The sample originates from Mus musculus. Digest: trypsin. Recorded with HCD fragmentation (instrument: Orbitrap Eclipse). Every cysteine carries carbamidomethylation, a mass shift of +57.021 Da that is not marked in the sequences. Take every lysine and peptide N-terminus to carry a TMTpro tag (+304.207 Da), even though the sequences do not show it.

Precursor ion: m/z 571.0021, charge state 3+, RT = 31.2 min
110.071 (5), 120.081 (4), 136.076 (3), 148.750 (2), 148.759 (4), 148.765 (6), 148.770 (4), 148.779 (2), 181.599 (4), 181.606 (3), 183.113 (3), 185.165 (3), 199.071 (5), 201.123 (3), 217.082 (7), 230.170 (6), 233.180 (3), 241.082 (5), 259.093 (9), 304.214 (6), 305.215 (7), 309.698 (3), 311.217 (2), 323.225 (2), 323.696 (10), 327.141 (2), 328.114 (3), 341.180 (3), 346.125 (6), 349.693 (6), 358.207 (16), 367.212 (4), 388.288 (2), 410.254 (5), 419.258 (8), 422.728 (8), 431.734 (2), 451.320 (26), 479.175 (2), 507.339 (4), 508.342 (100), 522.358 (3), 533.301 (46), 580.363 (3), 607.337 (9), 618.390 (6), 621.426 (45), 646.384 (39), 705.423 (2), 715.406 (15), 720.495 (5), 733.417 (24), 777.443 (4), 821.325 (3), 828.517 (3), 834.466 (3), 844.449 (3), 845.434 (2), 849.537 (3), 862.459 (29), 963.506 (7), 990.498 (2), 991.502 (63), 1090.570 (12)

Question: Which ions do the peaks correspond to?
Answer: 451.320 [y1 +K]; 508.342 [y2 +G]; 621.426 [y3 +L]; 311.217 [y3^2]; 720.495 [y4 +V]; 849.537 [y5 +E]; 419.258 [b1 +N]; 533.301 [b2 +N]; 646.384 [b3 +L]; 733.417 [b4 +S]; 862.459 [b5 +E]; 991.502 [b6 +E]; 1090.570 [b7 +V]; 715.406 [b4-18]; 844.449 [b5-18]; 845.434 [b5-17]; 618.390 [a3]; 705.423 [a4]; 834.466 [a5]; 963.506 [a6]; 183.113 [internal LS-18]; 199.071 [internal SE-18]; 201.123 [internal LS]; 217.082 [internal SE]; 241.082 [internal EE-18]; 259.093 [internal EE]; 328.114 [internal SEE-18]; 346.125 [internal SEE]; 305.215 [whole tag]

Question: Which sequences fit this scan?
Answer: NNLSEEVLGK (firm, 99%)

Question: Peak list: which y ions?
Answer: y1, y2, y3, y4 and y5.

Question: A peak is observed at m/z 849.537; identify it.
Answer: The ion at m/z 849.537 is y5, corresponding to the last 5 residues (EVLGK), charge 1+.

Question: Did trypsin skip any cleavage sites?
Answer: No.